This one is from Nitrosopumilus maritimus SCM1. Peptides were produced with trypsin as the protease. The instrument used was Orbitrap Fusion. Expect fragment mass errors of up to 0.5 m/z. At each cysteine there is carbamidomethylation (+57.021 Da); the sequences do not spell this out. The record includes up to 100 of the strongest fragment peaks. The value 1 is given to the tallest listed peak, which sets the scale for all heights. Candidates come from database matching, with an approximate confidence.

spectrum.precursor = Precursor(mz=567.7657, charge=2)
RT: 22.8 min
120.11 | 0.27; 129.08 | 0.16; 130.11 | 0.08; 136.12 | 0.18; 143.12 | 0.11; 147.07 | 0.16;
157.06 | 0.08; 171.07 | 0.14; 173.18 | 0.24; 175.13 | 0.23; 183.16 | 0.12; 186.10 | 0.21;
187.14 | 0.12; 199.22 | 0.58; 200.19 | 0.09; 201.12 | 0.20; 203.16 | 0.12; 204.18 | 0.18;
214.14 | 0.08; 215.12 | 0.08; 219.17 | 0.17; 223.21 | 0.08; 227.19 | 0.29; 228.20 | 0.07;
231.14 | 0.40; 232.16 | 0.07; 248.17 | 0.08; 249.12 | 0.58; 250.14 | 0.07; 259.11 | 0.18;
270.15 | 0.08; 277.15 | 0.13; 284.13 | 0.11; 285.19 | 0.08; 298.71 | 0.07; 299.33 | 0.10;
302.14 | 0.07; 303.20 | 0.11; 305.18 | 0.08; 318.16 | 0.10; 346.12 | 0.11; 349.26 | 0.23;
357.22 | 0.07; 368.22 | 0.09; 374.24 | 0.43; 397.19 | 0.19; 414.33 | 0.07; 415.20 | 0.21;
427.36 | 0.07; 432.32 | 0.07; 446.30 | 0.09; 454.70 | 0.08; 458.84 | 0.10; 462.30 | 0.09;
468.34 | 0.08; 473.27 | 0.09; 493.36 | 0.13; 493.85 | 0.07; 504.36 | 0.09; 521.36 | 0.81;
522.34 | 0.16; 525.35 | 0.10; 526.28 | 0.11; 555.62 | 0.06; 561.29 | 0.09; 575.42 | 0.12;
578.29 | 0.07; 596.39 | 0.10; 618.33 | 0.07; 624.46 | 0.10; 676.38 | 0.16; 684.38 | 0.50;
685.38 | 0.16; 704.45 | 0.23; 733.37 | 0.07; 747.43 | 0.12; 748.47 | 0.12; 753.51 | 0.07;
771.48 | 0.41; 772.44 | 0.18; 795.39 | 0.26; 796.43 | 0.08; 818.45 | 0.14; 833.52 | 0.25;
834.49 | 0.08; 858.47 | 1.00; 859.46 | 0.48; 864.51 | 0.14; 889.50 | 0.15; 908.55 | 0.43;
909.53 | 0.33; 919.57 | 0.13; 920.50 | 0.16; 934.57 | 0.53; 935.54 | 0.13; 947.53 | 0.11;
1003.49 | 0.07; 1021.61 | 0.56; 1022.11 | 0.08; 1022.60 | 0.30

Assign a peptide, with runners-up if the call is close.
{"EFSSYFAQR": "firm, 99%"}

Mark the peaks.
858.47 y7
521.36 y4
249.12 a2
684.38 y5
859.46 y7 isotope
374.24 y3
771.48 y6
120.11 immonium F
175.13 y1
772.44 y6 isotope
259.11 b2-H2O
136.12 immonium Y
685.38 y5 isotope
522.34 y4 isotope
277.15 b2
346.12 b3-H2O
303.20 y2
357.22 y3-NH3
733.37 a6
753.51 y6-H2O

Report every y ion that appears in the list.
y1, y2, y3, y4, y5, y6 and y7.

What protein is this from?
Histidine kinase (Nmar_1247, A9A1G4), residues 223 to 231.

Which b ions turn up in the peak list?
b2.